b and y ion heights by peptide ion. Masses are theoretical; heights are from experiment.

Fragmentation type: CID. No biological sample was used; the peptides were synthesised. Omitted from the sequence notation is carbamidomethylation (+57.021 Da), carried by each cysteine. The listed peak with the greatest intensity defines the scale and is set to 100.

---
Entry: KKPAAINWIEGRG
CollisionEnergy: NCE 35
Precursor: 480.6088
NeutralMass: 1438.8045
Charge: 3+
peaks:
  - {mz: 145.085, intensity: 1, assignment: "y3++"}
  - {mz: 209.606, intensity: 1, assignment: "y4++"}
  - {mz: 213.147, intensity: 2, assignment: "b4++"}
  - {mz: 232.140, intensity: 1, assignment: "y2"}
  - {mz: 257.197, intensity: 3, assignment: "b2"}
  - {mz: 266.148, intensity: 9, assignment: "y5++"}
  - {mz: 289.162, intensity: 24, assignment: "y3"}
  - {mz: 305.208, intensity: 7, assignment: "b6++"}
  - {mz: 354.250, intensity: 4, assignment: "b3"}
  - {mz: 359.188, intensity: 11, assignment: "y6++"}
  - {mz: 362.229, intensity: 13, assignment: "b7++"}
  - {mz: 416.209, intensity: 18, assignment: "y7++"}
  - {mz: 418.204, intensity: 100, assignment: "y4"}
  - {mz: 425.287, intensity: 3, assignment: "b4"}
  - {mz: 455.269, intensity: 42, assignment: "b8++"}
  - {mz: 472.751, intensity: 2, assignment: "y8++"}
  - {mz: 496.324, intensity: 7, assignment: "b5"}
  - {mz: 508.270, intensity: 1, assignment: "y9++"}
  - {mz: 511.811, intensity: 38, assignment: "b9++"}
  - {mz: 531.289, intensity: 78, assignment: "y5"}
  - {mz: 576.332, intensity: 29, assignment: "b10++"}
  - {mz: 592.315, intensity: 16, assignment: "y11++"}
  - {mz: 609.408, intensity: 24, assignment: "b6"}
  - {mz: 656.362, intensity: 9, assignment: "y12++"}
  - {mz: 682.893, intensity: 5, assignment: "b12++"}
  - {mz: 717.368, intensity: 29, assignment: "y6"}
  - {mz: 723.451, intensity: 13, assignment: "b7"}
  - {mz: 831.411, intensity: 10, assignment: "y7"}
  - {mz: 909.531, intensity: 7, assignment: "b8"}
  - {mz: 944.495, intensity: 1, assignment: "y8"}
  - {mz: 1015.532, intensity: 1, assignment: "y9"}
  - {mz: 1022.615, intensity: 1, assignment: "b9"}
  - {mz: 1086.569, intensity: 1, assignment: "y10"}
  - {mz: 1183.622, intensity: 1, assignment: "y11"}

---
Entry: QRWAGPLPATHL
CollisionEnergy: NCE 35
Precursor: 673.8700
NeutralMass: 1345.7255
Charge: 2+
peaks:
  - {mz: 269.161, intensity: 11, assignment: "y2"}
  - {mz: 285.167, intensity: 2, assignment: "b2"}
  - {mz: 326.195, intensity: 4, assignment: "y6++"}
  - {mz: 348.682, intensity: 2, assignment: "b6++"}
  - {mz: 370.208, intensity: 5, assignment: "y3"}
  - {mz: 374.721, intensity: 1, assignment: "y7++"}
  - {mz: 403.232, intensity: 4, assignment: "y8++"}
  - {mz: 405.224, intensity: 2, assignment: "b7++"}
  - {mz: 441.246, intensity: 4, assignment: "y4"}
  - {mz: 453.751, intensity: 4, assignment: "b8++"}
  - {mz: 471.246, intensity: 7, assignment: "b3"}
  - {mz: 489.269, intensity: 6, assignment: "b9++"}
  - {mz: 538.298, intensity: 20, assignment: "y5"}
  - {mz: 542.283, intensity: 100, assignment: "b4"}
  - {mz: 599.305, intensity: 25, assignment: "b5"}
  - {mz: 608.323, intensity: 43, assignment: "b11++"}
  - {mz: 651.382, intensity: 58, assignment: "y6"}
  - {mz: 696.358, intensity: 1, assignment: "b6"}
  - {mz: 748.435, intensity: 1, assignment: "y7"}
  - {mz: 805.457, intensity: 3, assignment: "y8"}
  - {mz: 809.442, intensity: 14, assignment: "b7"}
  - {mz: 876.494, intensity: 4, assignment: "y9"}
  - {mz: 977.532, intensity: 1, assignment: "b9"}
  - {mz: 1062.573, intensity: 1, assignment: "y10"}
  - {mz: 1078.579, intensity: 7, assignment: "b10"}
  - {mz: 1218.674, intensity: 1, assignment: "y11"}

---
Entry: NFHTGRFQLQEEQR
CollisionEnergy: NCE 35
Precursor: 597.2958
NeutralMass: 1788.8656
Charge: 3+
peaks:
  - {mz: 175.119, intensity: 1, assignment: "y1"}
  - {mz: 200.092, intensity: 1, assignment: "b3++"}
  - {mz: 216.614, intensity: 1, assignment: "y3++"}
  - {mz: 250.616, intensity: 1, assignment: "b4++"}
  - {mz: 262.119, intensity: 3, assignment: "b2"}
  - {mz: 279.127, intensity: 1, assignment: "b5++"}
  - {mz: 281.135, intensity: 1, assignment: "y4++"}
  - {mz: 303.178, intensity: 20, assignment: "y2"}
  - {mz: 345.164, intensity: 1, assignment: "y5++"}
  - {mz: 357.178, intensity: 1, assignment: "b6++"}
  - {mz: 399.178, intensity: 7, assignment: "b3"}
  - {mz: 401.706, intensity: 1, assignment: "y6++"}
  - {mz: 430.712, intensity: 1, assignment: "b7++"}
  - {mz: 432.220, intensity: 4, assignment: "y3"}
  - {mz: 465.736, intensity: 1, assignment: "y7++"}
  - {mz: 494.741, intensity: 5, assignment: "b8++"}
  - {mz: 500.225, intensity: 4, assignment: "b4"}
  - {mz: 539.270, intensity: 1, assignment: "y8++"}
  - {mz: 551.283, intensity: 7, assignment: "b9++"}
  - {mz: 557.247, intensity: 15, assignment: "b5"}
  - {mz: 561.263, intensity: 6, assignment: "y4"}
  - {mz: 615.312, intensity: 3, assignment: "b10++"}
  - {mz: 617.320, intensity: 1, assignment: "y9++"}
  - {mz: 645.831, intensity: 20, assignment: "y10++"}
  - {mz: 679.834, intensity: 6, assignment: "b11++"}
  - {mz: 689.321, intensity: 7, assignment: "y5"}
  - {mz: 696.355, intensity: 94, assignment: "y11++"}
  - {mz: 713.348, intensity: 1, assignment: "b6"}
  - {mz: 744.355, intensity: 19, assignment: "b12++"}
  - {mz: 764.884, intensity: 100, assignment: "y12++"}
  - {mz: 802.405, intensity: 5, assignment: "y6"}
  - {mz: 808.384, intensity: 1, assignment: "b13++"}
  - {mz: 838.419, intensity: 1, assignment: "y13++"}
  - {mz: 860.416, intensity: 1, assignment: "b7"}
  - {mz: 930.464, intensity: 1, assignment: "y7"}
  - {mz: 988.475, intensity: 2, assignment: "b8"}
  - {mz: 1077.532, intensity: 1, assignment: "y8"}
  - {mz: 1101.559, intensity: 1, assignment: "b9"}
  - {mz: 1229.617, intensity: 1, assignment: "b10"}
  - {mz: 1358.660, intensity: 1, assignment: "b11"}
  - {mz: 1487.703, intensity: 1, assignment: "b12"}

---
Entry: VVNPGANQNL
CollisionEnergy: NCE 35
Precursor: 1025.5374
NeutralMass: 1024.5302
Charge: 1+
peaks:
  - {mz: 374.203, intensity: 1, assignment: "y3"}
  - {mz: 410.240, intensity: 1, assignment: "b4"}
  - {mz: 467.261, intensity: 1, assignment: "b5"}
  - {mz: 488.246, intensity: 2, assignment: "y4"}
  - {mz: 538.298, intensity: 2, assignment: "b6"}
  - {mz: 559.283, intensity: 1, assignment: "y5"}
  - {mz: 616.305, intensity: 1, assignment: "y6"}
  - {mz: 652.341, intensity: 4, assignment: "b7"}
  - {mz: 713.358, intensity: 100, assignment: "y7"}
  - {mz: 780.400, intensity: 9, assignment: "b8"}
  - {mz: 827.401, intensity: 49, assignment: "y8"}
  - {mz: 894.443, intensity: 14, assignment: "b9"}
  - {mz: 926.469, intensity: 1, assignment: "y9"}

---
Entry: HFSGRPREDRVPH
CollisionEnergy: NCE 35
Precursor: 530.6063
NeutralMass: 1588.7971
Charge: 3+
peaks:
  - {mz: 156.077, intensity: 8, assignment: "y1"}
  - {mz: 215.098, intensity: 1, assignment: "b4++"}
  - {mz: 253.130, intensity: 7, assignment: "y2"}
  - {mz: 285.135, intensity: 42, assignment: "b2"}
  - {mz: 293.148, intensity: 3, assignment: "b5++"}
  - {mz: 312.167, intensity: 1, assignment: "y5++"}
  - {mz: 352.198, intensity: 4, assignment: "y3"}
  - {mz: 372.167, intensity: 2, assignment: "b3"}
  - {mz: 419.725, intensity: 9, assignment: "b7++"}
  - {mz: 429.188, intensity: 3, assignment: "b4"}
  - {mz: 454.738, intensity: 4, assignment: "y7++"}
  - {mz: 484.246, intensity: 13, assignment: "b8++"}
  - {mz: 503.265, intensity: 33, assignment: "y8++"}
  - {mz: 508.299, intensity: 40, assignment: "y4"}
  - {mz: 541.760, intensity: 29, assignment: "b9++"}
  - {mz: 581.315, intensity: 3, assignment: "y9++"}
  - {mz: 585.289, intensity: 18, assignment: "b5"}
  - {mz: 609.826, intensity: 10, assignment: "y10++"}
  - {mz: 619.810, intensity: 11, assignment: "b10++"}
  - {mz: 623.326, intensity: 23, assignment: "y5"}
  - {mz: 653.342, intensity: 91, assignment: "y11++"}
  - {mz: 669.345, intensity: 12, assignment: "b11++"}
  - {mz: 682.342, intensity: 2, assignment: "b6"}
  - {mz: 717.871, intensity: 60, assignment: "b12++"}
  - {mz: 726.876, intensity: 100, assignment: "y12++"}
  - {mz: 752.369, intensity: 4, assignment: "y6"}
  - {mz: 838.443, intensity: 1, assignment: "b7"}
  - {mz: 967.486, intensity: 1, assignment: "b8"}
  - {mz: 1005.522, intensity: 1, assignment: "y8"}
  - {mz: 1082.513, intensity: 3, assignment: "b9"}